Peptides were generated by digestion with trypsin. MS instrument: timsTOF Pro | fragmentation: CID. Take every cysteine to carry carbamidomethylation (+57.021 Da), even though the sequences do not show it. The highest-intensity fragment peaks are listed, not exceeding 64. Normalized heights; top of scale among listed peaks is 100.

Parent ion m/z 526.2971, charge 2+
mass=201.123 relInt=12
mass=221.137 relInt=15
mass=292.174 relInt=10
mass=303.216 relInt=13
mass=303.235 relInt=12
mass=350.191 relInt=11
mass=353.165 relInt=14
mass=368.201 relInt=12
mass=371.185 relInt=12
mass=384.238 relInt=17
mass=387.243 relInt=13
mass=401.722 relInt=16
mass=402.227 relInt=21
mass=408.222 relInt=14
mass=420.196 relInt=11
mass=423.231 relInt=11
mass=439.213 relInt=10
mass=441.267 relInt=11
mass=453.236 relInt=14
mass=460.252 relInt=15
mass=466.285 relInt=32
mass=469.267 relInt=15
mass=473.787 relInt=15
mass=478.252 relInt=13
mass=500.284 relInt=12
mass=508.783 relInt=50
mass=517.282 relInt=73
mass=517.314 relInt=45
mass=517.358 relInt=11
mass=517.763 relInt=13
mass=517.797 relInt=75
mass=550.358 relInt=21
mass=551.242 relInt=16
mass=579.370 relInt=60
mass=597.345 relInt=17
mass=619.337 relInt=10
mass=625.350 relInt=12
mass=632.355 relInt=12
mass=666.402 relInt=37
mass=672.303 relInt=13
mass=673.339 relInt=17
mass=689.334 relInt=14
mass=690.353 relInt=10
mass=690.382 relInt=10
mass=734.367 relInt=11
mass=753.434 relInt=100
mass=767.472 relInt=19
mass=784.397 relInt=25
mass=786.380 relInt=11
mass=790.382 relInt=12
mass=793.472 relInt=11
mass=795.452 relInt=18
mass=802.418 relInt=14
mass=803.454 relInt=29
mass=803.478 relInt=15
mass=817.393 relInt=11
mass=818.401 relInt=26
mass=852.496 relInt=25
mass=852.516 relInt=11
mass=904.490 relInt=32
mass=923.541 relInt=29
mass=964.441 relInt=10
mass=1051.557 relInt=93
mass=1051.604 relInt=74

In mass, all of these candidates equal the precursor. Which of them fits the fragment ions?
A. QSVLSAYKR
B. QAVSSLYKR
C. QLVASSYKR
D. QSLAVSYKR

Best fit: B
Matched b and y ions: 3 for A, 7 for B, 3 for C and 3 for D.

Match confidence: confident, 99%
Ions assigned:
303.216,y2
368.201,b4-H2O
466.285,y3
517.797,precursor-NH3++
579.370,y4
666.402,y5
753.434,y6
852.496,y7
923.541,y8
1051.604,precursor